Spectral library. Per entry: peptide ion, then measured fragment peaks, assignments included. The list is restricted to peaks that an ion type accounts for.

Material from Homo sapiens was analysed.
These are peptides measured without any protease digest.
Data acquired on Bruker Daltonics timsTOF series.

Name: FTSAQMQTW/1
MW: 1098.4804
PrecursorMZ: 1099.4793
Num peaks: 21
306.138 121 y2
388.168 683 int(QMQ)
416.193 736 y3-H2O
417.190 119 y3-H2O iso1
517.237 473 b5-H2O
535.244 924 b5
547.229 284 y4-H2O
565.238 359 y4
648.281 972 b6-H2O
666.288 999 b6
675.278 386 y5-H2O
693.294 383 y5
764.347 591 y6
766.349 365 a7
776.333 377 b7-H2O
794.344 512 b7
834.344 327 y7-NH3
877.385 148 b8-H2O
895.396 766 b8
1081.473 520 precursor-H2O
1082.461 123 precursor-NH3
Estimated confidence: 0.99